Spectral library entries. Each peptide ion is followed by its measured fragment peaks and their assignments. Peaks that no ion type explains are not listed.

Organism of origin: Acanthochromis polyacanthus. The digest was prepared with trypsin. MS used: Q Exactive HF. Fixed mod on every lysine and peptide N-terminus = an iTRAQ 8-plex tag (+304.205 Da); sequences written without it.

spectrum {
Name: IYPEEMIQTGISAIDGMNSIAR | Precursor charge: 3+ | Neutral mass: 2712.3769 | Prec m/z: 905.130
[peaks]
101.0713;25 imm. Q
104.0532;48 imm. M
136.0755;13 imm. Y
159.0765;17 int(TG)
175.1189;43 y1
212.1027;32 int(QT-H2O)
230.1130;18 int(QT)
242.1497;15 int(IQ)
246.1564;19 y2
305.2091;20 cleaved tag
356.1446;24 int(PEE)
418.2943;88 b1
446.2726;13 y4
553.3626;11 a2
560.3122;12 y5
581.3574;100 b2
748.3751;90 y7
807.4496;12 b4
863.4036;60 y8
936.4944;63 b5
976.4839;43 y9
1047.5206;29 y10
1067.5356;73 b6
1134.5574;66 y11
1180.6256;37 b7
1304.6614;19 y13
}
ID confidence: high, 99%

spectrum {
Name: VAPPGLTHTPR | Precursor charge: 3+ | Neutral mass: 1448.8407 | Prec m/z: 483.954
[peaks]
110.0716;29 imm. H
155.0815;6 int(PG)
175.1192;18 y1
239.1138;9 int(TH)
252.1350;10 int(PPG)
272.1722;16 y2
305.2106;22 cleaved tag
373.2172;10 y3
376.2856;11 a1
404.2785;85 b1
447.3217;8 a2
475.3158;100 b2
510.2779;14 y4
611.3264;17 y5
726.4420;8 b5
781.4308;14 y7
860.4686;6 y8-H2O
878.4863;40 y8
}
ID confidence: high, 99%